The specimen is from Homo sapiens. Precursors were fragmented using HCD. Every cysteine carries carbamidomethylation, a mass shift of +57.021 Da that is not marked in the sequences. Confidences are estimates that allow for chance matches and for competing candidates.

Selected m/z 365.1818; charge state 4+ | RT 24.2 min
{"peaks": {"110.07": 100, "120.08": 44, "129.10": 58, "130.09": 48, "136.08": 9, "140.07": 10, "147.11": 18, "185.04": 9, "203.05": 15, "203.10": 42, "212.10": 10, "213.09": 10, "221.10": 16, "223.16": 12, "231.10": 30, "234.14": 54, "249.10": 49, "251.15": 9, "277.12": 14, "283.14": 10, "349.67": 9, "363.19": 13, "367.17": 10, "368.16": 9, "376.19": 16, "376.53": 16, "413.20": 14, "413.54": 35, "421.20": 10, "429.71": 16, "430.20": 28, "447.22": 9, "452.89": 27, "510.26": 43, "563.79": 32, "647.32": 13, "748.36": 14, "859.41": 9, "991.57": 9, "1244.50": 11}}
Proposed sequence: TTEHIQTHFESK (secure, 99%)
Modified residues: none
Theoretical neutral mass: 1456.6947 Da
Cleavages seen: 9 of 11
Precursor neutral mass: 1456.698 Da
Stretches of unproven order: H4-Q6
Fragment ions:
110.07 → H immonium
120.08 → F immonium
129.10 → y1-H2O
130.09 → y1-NH3
147.11 → y1
203.10 → b2
213.09 → internal TE-H2O
223.16 → internal HI-CO
231.10 → internal TE
234.14 → y2
251.15 → internal HI
277.12 → internal FE
363.19 → y3
367.17 → internal QTH
376.19 → y9^3+
376.53 → y9^3+ isotope
429.71 → y7-H2O^2+
430.20 → y7-NH3^2+
452.89 → y11^3+
510.26 → y4
563.79 → y9^2+
647.32 → y5
748.36 → y6